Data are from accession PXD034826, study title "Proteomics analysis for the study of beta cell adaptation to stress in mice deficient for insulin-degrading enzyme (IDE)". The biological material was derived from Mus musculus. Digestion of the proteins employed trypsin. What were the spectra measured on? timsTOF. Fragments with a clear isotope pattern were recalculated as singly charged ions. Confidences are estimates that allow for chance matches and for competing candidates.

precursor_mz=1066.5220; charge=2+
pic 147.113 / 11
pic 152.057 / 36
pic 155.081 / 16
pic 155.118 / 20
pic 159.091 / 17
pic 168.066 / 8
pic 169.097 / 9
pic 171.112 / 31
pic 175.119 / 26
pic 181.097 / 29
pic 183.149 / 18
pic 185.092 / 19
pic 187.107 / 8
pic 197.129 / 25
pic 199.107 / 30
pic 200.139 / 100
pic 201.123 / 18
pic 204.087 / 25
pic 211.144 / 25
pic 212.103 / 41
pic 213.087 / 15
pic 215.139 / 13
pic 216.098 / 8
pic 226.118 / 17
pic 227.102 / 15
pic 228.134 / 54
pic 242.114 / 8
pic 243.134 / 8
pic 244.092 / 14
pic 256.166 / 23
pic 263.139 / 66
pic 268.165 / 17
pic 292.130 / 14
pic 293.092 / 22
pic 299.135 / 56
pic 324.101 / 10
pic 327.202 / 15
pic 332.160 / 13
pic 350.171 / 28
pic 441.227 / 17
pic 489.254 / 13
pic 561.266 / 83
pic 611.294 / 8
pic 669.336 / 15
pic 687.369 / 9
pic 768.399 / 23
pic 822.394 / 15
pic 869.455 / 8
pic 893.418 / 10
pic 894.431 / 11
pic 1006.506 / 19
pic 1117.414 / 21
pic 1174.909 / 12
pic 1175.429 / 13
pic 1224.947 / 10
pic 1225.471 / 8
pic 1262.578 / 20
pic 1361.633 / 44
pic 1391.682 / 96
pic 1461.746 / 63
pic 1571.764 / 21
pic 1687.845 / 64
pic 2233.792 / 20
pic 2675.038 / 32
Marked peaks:
* 263.139 = y2
* 350.171 = y3
* 561.266 = y5
* 441.227 = b4
* 669.336 = b6
* 768.399 = b7
* 869.455 = b8
* 1262.578 = b11
* 1361.633 = b12
* 1571.764 = b14
* 332.160 = y3-H2O
* 299.135 = internal PNS
Plausible peptides: {"GFHVVEVTYDDVPIPNSPF": "99%"}
PTMs: none | Calculated mass: 2131.0262 Da | Species: Mus musculus | Neutral mass: 2131.029 Da | Termini: one end was not made by the enzyme | Order not fixed by the main ion series: G1-V4, V5-E6, Y9-D11, P13-I14, P15-N16, P18-F19